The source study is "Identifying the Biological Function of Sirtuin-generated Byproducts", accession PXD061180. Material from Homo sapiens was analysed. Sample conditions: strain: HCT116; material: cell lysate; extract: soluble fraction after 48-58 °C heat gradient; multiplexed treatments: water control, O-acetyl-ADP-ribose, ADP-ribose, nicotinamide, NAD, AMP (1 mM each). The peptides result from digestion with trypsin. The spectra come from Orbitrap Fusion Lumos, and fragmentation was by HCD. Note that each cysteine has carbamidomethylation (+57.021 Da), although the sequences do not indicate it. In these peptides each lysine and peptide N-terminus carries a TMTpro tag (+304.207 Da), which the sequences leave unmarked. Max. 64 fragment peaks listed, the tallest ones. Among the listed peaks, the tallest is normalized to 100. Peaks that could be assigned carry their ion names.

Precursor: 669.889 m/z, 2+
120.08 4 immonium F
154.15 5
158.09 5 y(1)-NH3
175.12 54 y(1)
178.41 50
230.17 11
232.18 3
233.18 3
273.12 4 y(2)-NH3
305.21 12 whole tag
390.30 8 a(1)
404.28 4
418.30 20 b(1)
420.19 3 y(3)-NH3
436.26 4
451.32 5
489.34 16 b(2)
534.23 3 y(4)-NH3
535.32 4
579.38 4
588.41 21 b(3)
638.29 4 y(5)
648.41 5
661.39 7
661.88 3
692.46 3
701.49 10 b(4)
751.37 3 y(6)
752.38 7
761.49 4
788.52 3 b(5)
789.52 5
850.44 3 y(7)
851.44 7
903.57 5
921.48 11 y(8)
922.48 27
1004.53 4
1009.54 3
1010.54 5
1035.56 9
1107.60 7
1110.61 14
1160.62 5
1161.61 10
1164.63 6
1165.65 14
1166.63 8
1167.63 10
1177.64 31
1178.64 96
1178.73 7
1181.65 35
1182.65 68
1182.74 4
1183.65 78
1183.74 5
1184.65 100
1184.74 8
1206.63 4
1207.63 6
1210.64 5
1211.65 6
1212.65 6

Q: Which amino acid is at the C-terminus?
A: R = arginine.

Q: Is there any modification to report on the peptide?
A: None.

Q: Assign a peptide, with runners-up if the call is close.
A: LAVISNFDR
Match probability: 99%
Runners-up: none